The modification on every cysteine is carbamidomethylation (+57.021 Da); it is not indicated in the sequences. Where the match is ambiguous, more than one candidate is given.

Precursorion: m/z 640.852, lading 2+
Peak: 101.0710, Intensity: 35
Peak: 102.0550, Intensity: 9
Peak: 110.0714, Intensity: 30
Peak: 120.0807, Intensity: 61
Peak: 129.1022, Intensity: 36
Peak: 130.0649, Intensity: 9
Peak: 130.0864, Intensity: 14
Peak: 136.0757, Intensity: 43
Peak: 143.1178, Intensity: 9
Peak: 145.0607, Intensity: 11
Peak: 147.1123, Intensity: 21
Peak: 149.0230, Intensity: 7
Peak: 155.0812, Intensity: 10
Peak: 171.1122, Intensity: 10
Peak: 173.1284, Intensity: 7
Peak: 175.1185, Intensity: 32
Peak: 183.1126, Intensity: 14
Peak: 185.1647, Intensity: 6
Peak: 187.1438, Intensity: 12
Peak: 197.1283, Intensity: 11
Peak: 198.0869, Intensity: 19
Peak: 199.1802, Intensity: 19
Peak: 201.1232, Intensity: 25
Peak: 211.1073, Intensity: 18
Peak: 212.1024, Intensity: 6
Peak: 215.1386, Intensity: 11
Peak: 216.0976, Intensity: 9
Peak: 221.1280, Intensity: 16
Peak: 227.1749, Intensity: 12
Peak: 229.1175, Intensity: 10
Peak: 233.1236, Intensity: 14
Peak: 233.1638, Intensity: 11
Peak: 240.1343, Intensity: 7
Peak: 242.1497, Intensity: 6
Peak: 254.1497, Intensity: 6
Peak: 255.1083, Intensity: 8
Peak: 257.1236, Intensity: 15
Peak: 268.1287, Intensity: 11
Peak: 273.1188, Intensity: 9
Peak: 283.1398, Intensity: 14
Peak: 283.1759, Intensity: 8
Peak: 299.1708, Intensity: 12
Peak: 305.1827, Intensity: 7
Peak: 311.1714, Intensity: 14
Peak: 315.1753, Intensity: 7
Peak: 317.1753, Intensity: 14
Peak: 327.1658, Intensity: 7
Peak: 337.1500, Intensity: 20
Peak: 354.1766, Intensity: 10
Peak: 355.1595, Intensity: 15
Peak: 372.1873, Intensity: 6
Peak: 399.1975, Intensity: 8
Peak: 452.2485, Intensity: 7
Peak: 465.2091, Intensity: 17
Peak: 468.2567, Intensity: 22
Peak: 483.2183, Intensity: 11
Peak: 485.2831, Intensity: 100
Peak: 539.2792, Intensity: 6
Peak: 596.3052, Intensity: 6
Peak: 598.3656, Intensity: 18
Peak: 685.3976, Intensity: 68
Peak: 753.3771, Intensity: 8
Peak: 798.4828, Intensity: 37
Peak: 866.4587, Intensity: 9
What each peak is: 175.1185 -> y1 +R; 485.2831 -> y5; 598.3656 -> y6 +I; 685.3976 -> y7 +S; 798.4828 -> y8 +L; 211.1073 -> b2 +(pyro)-QV; 268.1287 -> b3 +G; 355.1595 -> b4 +S; 483.2183 -> b5 +Q; 596.3052 -> b6 +L; 468.2567 -> y5-NH3; 337.1500 -> b4-H2O; 465.2091 -> b5-H2O; 183.1126 -> a2; 240.1343 -> a3; 327.1658 -> a4; 212.1024 -> PGG internal; 255.1083 -> GSQ-H2O internal; 273.1188 -> GSQ internal; 311.1714 -> PGGV internal; 372.1873 -> VGSQ internal; 101.0710 -> imm(Q)
Interpretation: (pyro)-QVGSQLSIPGGVR [99%]
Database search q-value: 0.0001; Protein's organism: Schistosoma mansoni; Residues the ladder does not order: Q1-V2, P9-V12

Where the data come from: Sample origin: Schistosoma mansoni. Proteins were proteolysed with trypsin.